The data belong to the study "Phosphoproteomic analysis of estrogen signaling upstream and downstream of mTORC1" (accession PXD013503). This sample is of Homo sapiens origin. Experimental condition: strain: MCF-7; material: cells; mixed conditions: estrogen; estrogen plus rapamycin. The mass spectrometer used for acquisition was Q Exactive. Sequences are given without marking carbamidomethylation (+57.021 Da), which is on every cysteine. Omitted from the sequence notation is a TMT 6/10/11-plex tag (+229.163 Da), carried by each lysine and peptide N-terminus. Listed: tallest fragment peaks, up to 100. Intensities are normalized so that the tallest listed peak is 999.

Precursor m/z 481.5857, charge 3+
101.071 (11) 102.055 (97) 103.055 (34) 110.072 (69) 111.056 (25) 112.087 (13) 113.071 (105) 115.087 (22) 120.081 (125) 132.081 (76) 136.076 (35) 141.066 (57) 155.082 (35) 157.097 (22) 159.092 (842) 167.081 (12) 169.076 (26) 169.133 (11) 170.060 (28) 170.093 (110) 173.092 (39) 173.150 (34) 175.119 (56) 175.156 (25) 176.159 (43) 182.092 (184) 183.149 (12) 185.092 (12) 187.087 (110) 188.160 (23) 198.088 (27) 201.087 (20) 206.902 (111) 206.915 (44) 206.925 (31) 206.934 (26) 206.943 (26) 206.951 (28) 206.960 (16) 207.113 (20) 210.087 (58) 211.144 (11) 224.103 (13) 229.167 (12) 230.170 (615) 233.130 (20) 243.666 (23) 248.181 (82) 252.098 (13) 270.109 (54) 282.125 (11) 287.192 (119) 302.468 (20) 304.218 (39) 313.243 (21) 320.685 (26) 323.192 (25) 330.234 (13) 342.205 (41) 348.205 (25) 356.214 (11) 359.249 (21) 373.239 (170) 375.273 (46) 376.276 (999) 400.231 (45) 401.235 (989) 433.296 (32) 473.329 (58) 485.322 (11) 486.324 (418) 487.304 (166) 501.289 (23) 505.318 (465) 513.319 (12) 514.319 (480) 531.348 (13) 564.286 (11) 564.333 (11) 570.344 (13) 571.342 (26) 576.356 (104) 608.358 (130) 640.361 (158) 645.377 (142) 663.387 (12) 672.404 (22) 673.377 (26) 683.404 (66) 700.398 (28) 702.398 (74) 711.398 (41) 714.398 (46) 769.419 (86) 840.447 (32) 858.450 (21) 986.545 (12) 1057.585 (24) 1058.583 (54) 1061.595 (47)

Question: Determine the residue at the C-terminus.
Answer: K, that is, lysine.

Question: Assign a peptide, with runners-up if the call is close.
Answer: {"GNIWS(+79.97)AEK": "99%"}

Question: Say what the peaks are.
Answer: 102.055 (immonium E), 159.092 (immonium W), 173.092 (int(AE-CO)), 201.087 (int(AE)), 230.170 (whole tag), 287.192 (b1+), 323.192 (y4-H3PO4++), 359.249 (y1-NH3+), 373.239 (a2+), 376.276 (y1+), 401.235 (b2+), 486.324 (a3+), 487.304 (y2-H2O+), 505.318 (y2+), 514.319 (b3+), 576.356 (y3+), 645.377 (y4-H3PO4+), 672.404 (a4+), 700.398 (b4+), 769.419 (b5-H3PO4+), 1058.583 (y7-H3PO4+)